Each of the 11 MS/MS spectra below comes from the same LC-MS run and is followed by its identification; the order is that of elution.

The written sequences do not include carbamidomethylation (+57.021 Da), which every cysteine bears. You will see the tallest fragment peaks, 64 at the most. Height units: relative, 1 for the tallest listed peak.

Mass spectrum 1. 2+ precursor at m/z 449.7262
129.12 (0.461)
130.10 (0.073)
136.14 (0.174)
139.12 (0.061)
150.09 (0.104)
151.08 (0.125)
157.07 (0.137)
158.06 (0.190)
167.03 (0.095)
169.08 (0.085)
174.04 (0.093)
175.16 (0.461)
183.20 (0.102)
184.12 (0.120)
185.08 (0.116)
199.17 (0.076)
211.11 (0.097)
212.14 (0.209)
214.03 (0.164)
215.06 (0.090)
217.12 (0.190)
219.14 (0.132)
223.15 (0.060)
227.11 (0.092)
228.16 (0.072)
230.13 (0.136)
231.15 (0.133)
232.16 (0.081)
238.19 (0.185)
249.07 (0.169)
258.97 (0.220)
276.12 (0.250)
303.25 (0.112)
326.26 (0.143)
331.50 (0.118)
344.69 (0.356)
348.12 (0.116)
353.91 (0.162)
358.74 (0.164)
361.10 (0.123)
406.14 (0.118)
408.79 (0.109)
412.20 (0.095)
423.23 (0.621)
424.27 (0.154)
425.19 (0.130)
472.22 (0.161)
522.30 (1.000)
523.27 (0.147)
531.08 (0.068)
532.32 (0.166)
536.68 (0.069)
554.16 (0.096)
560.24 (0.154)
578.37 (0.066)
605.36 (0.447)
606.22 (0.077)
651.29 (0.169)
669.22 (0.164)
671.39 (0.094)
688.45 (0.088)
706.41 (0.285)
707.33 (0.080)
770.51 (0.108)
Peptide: GATM(ox)VFTR
Reliability: 0.99
Matched intensity: 48% | Bonds covered: 6 of 7 | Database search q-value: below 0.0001 | Neutral mass: 897.438 Da
Ion assignments:
* 175.16 = y1 +R
* 276.12 = y2 +T
* 423.23 = y3 +F
* 522.30 = y4 +V
* 669.22 = y5 +M(ox)
* 770.51 = y6 +T
* 129.12 = b2 +GA
* 230.13 = b3 +T
* 157.07 = y1-18
* 158.06 = y1-17
* 651.29 = y5-18
* 212.14 = b3-18
* 605.36 = b6-18
* 706.41 = b7-18
* 424.27 = y3 isotope
* 523.27 = y4 isotope
* 606.22 = b6-18 isotope
* 707.33 = b7-18 isotope

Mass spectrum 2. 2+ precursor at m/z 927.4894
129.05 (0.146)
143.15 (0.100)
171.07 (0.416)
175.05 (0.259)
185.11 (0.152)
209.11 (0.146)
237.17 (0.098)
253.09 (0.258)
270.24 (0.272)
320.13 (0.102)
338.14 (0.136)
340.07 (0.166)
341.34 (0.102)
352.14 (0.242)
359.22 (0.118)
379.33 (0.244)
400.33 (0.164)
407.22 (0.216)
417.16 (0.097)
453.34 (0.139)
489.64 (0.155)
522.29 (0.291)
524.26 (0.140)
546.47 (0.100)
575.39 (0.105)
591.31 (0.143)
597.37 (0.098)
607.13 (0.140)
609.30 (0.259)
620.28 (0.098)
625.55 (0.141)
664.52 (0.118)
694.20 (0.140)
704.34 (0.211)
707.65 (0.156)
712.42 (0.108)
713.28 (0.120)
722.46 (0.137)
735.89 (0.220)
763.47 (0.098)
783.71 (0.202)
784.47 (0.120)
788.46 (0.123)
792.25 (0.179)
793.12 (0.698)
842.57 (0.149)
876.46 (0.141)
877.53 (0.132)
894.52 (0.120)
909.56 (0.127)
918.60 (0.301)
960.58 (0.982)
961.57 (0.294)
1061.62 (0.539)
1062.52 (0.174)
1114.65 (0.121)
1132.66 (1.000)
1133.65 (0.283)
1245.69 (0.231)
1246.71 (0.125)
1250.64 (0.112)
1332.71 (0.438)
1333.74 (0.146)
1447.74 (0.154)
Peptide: AVVHDSIATPSSTSAALAR
Reliability: 0.99
Matched intensity: 64% | Bonds covered: 10 of 18 | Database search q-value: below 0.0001 | Neutral mass: 1852.964 Da
Ion assignments:
* 175.05 = y1 +R
* 359.22 = y3 +LA
* 960.58 = y10
* 1061.62 = y11 +T
* 1132.66 = y12 +A
* 1245.69 = y13 +I
* 1332.71 = y14 +S
* 1447.74 = y15 +D
* 793.12 = y16^2 +H
* 842.57 = y17^2 +V
* 171.07 = b2 +AV
* 270.24 = b3 +V
* 407.22 = b4 +H
* 522.29 = b5 +D
* 609.30 = b6 +S
* 722.46 = b7 +I
* 894.52 = b9 +AT
* 341.34 = y3-18
* 1114.65 = y12-18
* 591.31 = b6-18
* 704.34 = b7-18
* 876.46 = b9-18
* 143.15 = a2
* 379.33 = a4
* 918.60 = prec-18^2
* 961.57 = y10 isotope
* 1062.52 = y11 isotope
* 1133.65 = y12 isotope
* 1246.71 = y13 isotope
* 1333.74 = y14 isotope

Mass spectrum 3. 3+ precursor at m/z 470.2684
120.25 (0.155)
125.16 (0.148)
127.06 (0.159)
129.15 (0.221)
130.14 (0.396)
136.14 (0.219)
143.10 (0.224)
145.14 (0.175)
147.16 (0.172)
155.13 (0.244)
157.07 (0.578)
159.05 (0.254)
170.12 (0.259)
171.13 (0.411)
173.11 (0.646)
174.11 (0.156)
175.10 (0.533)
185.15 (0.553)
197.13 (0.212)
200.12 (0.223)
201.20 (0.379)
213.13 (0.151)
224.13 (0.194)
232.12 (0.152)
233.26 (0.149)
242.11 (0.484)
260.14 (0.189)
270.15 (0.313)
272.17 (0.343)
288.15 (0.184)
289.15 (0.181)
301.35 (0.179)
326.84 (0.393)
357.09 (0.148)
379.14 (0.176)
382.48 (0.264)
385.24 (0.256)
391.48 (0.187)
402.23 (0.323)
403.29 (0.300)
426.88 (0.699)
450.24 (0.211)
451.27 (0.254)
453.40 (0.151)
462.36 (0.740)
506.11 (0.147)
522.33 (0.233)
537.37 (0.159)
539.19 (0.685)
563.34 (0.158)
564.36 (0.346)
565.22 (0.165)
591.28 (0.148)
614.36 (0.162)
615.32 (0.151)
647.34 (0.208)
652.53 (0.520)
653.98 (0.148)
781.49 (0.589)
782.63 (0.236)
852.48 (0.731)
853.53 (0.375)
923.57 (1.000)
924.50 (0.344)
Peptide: LSTAIAAELHNLR
Reliability: 0.99
Matched intensity: 50% | Bonds covered: 9 of 12 | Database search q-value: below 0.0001 | Neutral mass: 1407.783 Da
Ion assignments:
* 175.10 = y1 +R
* 288.15 = y2 +L
* 402.23 = y3 +N
* 539.19 = y4 +H
* 652.53 = y5 +L
* 326.84 = y5^2
* 781.49 = y6 +E
* 391.48 = y6^2
* 852.48 = y7 +A
* 426.88 = y7^2
* 923.57 = y8 +A
* 462.36 = y8^2
* 201.20 = b2 +LS
* 157.07 = y1-18
* 385.24 = y3-17
* 522.33 = y4-17
* 453.40 = y8-18^2
* 173.11 = a2
* 782.63 = y6 isotope
* 853.53 = y7 isotope
* 924.50 = y8 isotope

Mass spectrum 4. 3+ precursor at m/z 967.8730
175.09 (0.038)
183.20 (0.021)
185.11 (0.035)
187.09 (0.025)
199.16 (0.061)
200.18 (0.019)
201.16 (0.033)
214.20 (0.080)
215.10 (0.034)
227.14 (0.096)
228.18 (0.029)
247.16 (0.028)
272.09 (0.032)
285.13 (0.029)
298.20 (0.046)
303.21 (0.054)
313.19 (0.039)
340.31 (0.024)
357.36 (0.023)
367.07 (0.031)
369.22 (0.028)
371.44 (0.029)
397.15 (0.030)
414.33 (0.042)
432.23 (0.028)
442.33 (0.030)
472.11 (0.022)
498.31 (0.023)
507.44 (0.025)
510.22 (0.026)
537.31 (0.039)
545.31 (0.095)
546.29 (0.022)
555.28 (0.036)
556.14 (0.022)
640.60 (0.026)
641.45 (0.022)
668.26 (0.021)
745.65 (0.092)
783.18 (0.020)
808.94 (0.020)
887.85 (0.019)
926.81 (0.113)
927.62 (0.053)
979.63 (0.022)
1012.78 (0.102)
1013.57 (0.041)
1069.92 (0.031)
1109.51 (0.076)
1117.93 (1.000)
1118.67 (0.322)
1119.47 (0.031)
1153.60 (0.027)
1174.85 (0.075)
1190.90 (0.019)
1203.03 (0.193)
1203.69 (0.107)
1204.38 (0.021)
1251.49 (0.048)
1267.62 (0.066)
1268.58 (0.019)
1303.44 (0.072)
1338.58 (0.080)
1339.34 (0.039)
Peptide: LLAAEGLPIGDQVVLRPGVETLDLEQR
Reliability: 0.90
Matched intensity: 52% | Bonds covered: 12 of 26 | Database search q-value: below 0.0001 | Neutral mass: 2900.597 Da
Ion assignments:
* 175.09 = y1 +R
* 303.21 = y2 +Q
* 432.23 = y3 +E
* 545.31 = y4 +L
* 926.81 = y16^2
* 1012.78 = y18^2 +GD
* 1117.93 = y20^2 +PI
* 1203.03 = y22^2 +GL
* 227.14 = b2 +LL
* 298.20 = b3 +A
* 369.22 = b4 +A
* 498.31 = b5 +E
* 555.28 = b6 +G
* 668.26 = b7 +L
* 285.13 = y2-18
* 537.31 = b6-18
* 199.16 = a2
* 745.65 = b15^2 or y20^3
* 546.29 = y4 isotope

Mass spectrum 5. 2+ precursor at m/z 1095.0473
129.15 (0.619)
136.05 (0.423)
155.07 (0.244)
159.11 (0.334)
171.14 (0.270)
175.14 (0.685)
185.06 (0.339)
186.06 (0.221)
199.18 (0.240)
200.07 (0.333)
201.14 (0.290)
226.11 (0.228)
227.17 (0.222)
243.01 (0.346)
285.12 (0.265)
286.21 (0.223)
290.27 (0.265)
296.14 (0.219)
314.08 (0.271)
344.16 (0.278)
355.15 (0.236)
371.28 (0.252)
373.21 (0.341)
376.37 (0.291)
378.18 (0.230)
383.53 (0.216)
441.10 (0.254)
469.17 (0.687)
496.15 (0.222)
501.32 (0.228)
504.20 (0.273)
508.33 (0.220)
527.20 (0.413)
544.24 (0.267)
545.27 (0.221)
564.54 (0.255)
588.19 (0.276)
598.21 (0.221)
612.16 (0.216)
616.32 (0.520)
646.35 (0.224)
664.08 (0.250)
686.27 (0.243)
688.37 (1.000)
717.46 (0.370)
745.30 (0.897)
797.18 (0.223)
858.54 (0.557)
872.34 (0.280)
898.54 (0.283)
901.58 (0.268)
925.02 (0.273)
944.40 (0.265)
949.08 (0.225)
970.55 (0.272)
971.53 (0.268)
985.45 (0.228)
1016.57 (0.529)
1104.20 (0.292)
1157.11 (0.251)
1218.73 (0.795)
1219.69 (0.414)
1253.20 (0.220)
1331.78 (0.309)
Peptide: DSEHFELISDGSAIPVVAFR
Reliability: 0.99
Matched intensity: 38% | Bonds covered: 8 of 19 | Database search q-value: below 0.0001 | Neutral mass: 2188.080 Da
Ion assignments:
* 688.37 = y6
* 872.34 = y8 +AI
* 1016.57 = y10 +GS
* 1218.73 = y12 +SD
* 1331.78 = y13 +I
* 469.17 = b4
* 616.32 = b5 +F
* 745.30 = b6 +E
* 858.54 = b7 +L
* 185.06 = b2-18
* 314.08 = b3-18
* 598.21 = b5-18
* 441.10 = a4
* 588.19 = a5
* 175.14 = y1 or a2
* 1219.69 = y12 isotope

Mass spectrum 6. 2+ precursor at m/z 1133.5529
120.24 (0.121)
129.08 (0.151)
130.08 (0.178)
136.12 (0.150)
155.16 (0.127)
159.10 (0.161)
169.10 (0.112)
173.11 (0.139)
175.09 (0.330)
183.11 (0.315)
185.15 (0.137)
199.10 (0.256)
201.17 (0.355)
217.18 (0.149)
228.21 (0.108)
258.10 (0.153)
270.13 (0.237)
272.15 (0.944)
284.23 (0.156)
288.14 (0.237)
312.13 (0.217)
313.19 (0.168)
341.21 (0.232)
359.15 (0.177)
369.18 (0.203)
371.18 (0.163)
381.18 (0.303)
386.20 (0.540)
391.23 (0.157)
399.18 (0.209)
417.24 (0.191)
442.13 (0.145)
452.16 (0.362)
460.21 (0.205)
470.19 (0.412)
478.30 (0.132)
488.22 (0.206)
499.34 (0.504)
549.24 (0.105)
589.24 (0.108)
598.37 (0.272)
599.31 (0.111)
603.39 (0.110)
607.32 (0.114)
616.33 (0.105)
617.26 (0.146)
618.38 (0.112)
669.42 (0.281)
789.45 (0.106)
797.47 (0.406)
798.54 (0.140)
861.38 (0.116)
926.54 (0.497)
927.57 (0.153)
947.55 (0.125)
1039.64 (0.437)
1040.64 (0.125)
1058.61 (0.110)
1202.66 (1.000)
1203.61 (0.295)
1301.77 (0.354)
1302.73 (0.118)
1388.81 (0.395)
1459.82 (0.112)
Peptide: EAESAFGDASVYLEQAVLNPR
Reliability: 0.99
Matched intensity: 68% | Bonds covered: 16 of 20 | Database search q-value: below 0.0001 | Neutral mass: 2265.091 Da
Ion assignments:
* 175.09 = y1 +R
* 272.15 = y2 +P
* 386.20 = y3 +N
* 499.34 = y4 +L
* 598.37 = y5 +V
* 669.42 = y6 +A
* 797.47 = y7 +Q
* 926.54 = y8 +E
* 1039.64 = y9 +L
* 1202.66 = y10 +Y
* 1301.77 = y11 +V
* 1388.81 = y12 +S
* 1459.82 = y13 +A
* 201.17 = b2 +EA
* 417.24 = b4 +ES
* 488.22 = b5 +A
* 369.18 = y3-17
* 183.11 = b2-18
* 312.13 = b3-18
* 399.18 = b4-18
* 470.19 = b5-18
* 617.26 = b6-18
* 789.45 = b8-18
* 861.38 = b9-17
* 173.11 = a2
* 460.21 = a5
* 607.32 = a6
* 120.24 = immonium F
* 136.12 = immonium Y
* 599.31 = y5 isotope
* 798.54 = y7 isotope
* 927.57 = y8 isotope
* 1040.64 = y9 isotope
* 1203.61 = y10 isotope
* 1302.73 = y11 isotope

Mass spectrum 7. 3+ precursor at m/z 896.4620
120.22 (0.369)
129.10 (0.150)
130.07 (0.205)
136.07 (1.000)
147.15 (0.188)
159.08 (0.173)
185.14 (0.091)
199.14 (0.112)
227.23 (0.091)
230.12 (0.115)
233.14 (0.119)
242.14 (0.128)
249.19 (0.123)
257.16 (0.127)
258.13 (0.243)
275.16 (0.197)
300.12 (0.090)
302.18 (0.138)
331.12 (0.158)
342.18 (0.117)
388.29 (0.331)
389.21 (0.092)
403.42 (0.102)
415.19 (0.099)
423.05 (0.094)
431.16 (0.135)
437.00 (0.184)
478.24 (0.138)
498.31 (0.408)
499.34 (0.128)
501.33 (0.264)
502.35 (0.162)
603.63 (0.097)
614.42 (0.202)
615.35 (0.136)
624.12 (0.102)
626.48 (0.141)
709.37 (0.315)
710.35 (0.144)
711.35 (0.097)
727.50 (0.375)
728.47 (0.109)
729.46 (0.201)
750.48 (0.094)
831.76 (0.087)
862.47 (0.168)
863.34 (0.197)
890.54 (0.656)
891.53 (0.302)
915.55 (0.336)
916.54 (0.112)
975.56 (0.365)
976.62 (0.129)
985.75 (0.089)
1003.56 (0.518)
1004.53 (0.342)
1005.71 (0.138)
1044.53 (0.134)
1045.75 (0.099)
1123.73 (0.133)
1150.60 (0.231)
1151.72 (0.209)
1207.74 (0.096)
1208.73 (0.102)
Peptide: RLIDGATYLFTNDYEWDLLLQK
Reliability: 0.99
Matched intensity: 60% | Bonds covered: 12 of 21 | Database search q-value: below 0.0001 | Neutral mass: 2686.364 Da
Ion assignments:
* 147.15 = y1 +K
* 275.16 = y2 +Q
* 388.29 = y3 +L
* 501.33 = y4 +L
* 614.42 = y5 +L
* 729.46 = y6 +D
* 915.55 = y7 +W
* 1044.53 = y8 +E
* 1207.74 = y9 +Y
* 498.31 = b4
* 727.50 = b7 +GAT
* 1003.56 = b9 +YL
* 130.07 = y1-17
* 257.16 = y2-18
* 258.13 = y2-17
* 709.37 = b7-18
* 862.47 = a8
* 975.56 = a9
* 129.10 = a1 or y1-18
* 626.48 = b11^2 or b6
* 1150.60 = b10 or b19^2
* 120.22 = immonium F
* 136.07 = immonium Y
* 159.08 = immonium W
* 389.21 = y3 isotope
* 499.34 = b4 isotope
* 728.47 = b7 isotope
* 916.54 = y7 isotope
* 1004.53 = b9 isotope

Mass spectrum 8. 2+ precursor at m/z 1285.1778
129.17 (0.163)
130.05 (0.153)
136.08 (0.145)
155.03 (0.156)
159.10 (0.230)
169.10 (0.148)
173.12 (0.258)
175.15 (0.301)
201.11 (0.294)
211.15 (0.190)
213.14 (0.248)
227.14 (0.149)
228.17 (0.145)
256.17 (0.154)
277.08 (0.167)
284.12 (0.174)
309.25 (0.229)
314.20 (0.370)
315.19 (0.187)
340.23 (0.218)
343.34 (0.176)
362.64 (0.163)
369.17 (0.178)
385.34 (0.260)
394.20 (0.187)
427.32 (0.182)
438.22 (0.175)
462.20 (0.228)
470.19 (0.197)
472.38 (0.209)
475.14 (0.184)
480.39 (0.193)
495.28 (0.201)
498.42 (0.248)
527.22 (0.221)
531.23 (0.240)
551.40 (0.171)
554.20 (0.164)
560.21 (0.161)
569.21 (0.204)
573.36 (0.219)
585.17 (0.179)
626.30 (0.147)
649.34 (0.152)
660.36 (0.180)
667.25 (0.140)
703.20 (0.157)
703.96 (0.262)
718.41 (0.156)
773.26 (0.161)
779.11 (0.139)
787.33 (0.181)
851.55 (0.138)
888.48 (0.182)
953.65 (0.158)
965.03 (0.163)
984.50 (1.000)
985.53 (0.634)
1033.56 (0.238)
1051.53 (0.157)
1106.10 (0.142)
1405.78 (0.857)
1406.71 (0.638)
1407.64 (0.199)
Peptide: TVLLAAGM(ox)DYLPPNIPGLGELWGR
Reliability: 0.99
Matched intensity: 48% | Bonds covered: 14 of 23 | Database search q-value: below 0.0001 | Neutral mass: 2568.341 Da
Ion assignments:
* 175.15 = y1 +R
* 531.23 = y4 +LWG
* 660.36 = y5 +E
* 984.50 = y9
* 1405.78 = y13
* 201.11 = b2 +TV
* 314.20 = b3 +L
* 427.32 = b4 +L
* 498.42 = b5 +A
* 569.21 = b6 +A
* 626.30 = b7 +G
* 773.26 = b8 +M(ox)
* 888.48 = b9 +D
* 1051.53 = b10 +Y
* 480.39 = b5-18
* 551.40 = b6-18
* 1033.56 = b10-18
* 173.12 = a2
* 136.08 = immonium Y
* 159.10 = immonium W
* 985.53 = y9 isotope
* 1406.71 = y13 isotope

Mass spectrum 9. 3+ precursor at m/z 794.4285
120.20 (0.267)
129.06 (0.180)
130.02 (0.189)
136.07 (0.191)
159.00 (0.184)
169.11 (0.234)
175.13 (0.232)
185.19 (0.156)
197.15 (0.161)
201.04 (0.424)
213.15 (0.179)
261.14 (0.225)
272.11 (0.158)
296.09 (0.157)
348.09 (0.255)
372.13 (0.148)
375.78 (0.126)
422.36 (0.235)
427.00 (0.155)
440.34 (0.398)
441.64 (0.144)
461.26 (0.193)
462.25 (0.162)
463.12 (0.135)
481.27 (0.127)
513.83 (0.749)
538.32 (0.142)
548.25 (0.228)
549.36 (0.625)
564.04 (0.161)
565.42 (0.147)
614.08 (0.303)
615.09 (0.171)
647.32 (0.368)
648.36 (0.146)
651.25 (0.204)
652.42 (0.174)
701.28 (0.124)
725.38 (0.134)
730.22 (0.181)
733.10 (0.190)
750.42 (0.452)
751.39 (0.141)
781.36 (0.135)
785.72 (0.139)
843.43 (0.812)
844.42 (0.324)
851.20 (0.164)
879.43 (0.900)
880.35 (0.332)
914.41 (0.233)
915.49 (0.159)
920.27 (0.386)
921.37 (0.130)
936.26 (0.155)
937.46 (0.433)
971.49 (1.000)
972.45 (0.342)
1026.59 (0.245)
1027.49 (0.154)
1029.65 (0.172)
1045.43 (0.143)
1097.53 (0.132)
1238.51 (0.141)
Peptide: SPGGPAALVEFAEALGAPVVSTVGGK
Reliability: 0.98
Matched intensity: 55% | Bonds covered: 15 of 25 | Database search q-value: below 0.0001 | Neutral mass: 2380.264 Da
Ion assignments:
* 261.14 = y3 +GGK
* 461.26 = y5 +TV
* 548.25 = y6 +S
* 647.32 = y7 +V
* 843.43 = y9 +PV
* 422.36 = y9^2
* 914.41 = y10 +A
* 971.49 = y11 +G
* 185.19 = b2 +SP
* 538.32 = b7
* 651.25 = b8 +L
* 750.42 = b9 +V
* 879.43 = b10 +E
* 440.34 = b10^2
* 1026.59 = b11 +F
* 1097.53 = b12 +A
* 549.36 = b12^2
* 614.08 = b13^2 +E
* 129.06 = y1-18
* 130.02 = y1-17
* 725.38 = b16-18^2
* 648.36 = y7 isotope
* 751.39 = b9 isotope
* 844.42 = y9 isotope
* 880.35 = b10 isotope
* 915.49 = y10 isotope
* 972.45 = y11 isotope
* 1027.49 = b11 isotope

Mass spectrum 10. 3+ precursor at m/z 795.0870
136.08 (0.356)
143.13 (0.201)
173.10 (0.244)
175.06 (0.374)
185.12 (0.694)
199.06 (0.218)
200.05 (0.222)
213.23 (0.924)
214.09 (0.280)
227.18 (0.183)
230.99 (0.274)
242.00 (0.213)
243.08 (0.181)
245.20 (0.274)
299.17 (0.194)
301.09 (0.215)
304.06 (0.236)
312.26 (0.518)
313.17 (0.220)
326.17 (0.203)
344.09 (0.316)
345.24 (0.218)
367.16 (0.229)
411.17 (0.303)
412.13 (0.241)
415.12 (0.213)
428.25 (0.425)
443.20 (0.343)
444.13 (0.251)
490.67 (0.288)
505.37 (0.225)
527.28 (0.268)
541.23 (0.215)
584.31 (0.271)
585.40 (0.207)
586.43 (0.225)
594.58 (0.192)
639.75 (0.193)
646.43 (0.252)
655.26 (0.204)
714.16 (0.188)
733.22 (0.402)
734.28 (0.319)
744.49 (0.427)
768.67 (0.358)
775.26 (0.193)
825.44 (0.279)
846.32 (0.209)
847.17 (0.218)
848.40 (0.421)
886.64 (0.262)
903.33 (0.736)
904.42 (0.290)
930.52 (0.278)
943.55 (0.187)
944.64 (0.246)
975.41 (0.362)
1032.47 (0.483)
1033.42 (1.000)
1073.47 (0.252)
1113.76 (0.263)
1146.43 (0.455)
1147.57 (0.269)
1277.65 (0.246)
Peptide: LDDAQAVLTAALQAVGAESVDVAR
Reliability: 0.90
Matched intensity: 17% | Bonds covered: 8 of 23 | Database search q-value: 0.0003 | Neutral mass: 2382.239 Da
Ion assignments:
* 175.06 = y1 +R
* 646.43 = y6
* 775.26 = y7 +E
* 846.32 = y8 +A
* 903.33 = y9 +G
* 1073.47 = y11 +AV
* 344.09 = b3 +LDD
* 415.12 = b4 +A
* 541.23 = y5-18
* 326.17 = b3-18
* 904.42 = y9 isotope

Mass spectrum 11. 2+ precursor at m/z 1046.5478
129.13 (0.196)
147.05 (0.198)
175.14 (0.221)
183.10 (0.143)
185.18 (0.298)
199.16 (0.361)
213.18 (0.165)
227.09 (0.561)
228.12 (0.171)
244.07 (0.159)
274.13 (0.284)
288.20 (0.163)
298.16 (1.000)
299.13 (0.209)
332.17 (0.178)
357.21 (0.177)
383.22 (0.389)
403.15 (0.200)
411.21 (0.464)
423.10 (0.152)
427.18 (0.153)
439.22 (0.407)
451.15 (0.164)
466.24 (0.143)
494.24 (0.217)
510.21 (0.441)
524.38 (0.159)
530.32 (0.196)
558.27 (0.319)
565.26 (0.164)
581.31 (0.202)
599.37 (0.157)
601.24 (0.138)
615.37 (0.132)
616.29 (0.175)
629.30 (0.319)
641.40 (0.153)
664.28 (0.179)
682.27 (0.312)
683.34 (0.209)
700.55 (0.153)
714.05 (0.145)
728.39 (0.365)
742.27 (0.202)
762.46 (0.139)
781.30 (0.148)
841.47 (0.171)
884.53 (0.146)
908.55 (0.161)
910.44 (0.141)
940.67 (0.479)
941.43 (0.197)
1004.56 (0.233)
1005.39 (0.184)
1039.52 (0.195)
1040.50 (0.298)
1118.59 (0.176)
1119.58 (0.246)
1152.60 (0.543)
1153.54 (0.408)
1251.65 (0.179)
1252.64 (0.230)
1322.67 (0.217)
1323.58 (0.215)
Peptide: LVPEALM(ox)AVIEEVTAAYEK
Reliability: 0.99
Matched intensity: 36% | Bonds covered: 11 of 18 | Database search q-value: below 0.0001 | Neutral mass: 2091.081 Da
Ion assignments:
* 147.05 = y1 +K
* 510.21 = y4 +AYE
* 581.31 = y5 +A
* 682.27 = y6 +T
* 781.30 = y7 +V
* 910.44 = y8 +E
* 1039.52 = y9 +E
* 1152.60 = y10 +I
* 1251.65 = y11 +V
* 1322.67 = y12 +A
* 940.67 = y17^2
* 213.18 = b2 +LV
* 841.47 = b8
* 129.13 = y1-18
* 664.28 = y6-18
* 185.18 = a2
* 411.21 = a4
* 439.22 = y3 or b4
* 1153.54 = y10 isotope
* 1323.58 = y12 isotope

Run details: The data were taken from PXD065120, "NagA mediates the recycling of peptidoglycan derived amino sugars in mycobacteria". The sample was obtained from Mycolicibacterium smegmatis. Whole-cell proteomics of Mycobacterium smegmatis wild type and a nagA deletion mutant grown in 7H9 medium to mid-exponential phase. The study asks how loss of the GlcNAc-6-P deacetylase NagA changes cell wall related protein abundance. The sample: material: whole cells; medium: Middlebrook 7H9; time: mid-exponential phase (OD600 0.8); genotype: nagA deletion mutant. Enzymatic digestion was performed using trypsin. MS used: Orbitrap Fusion. Expect fragment mass errors of up to 0.5 m/z.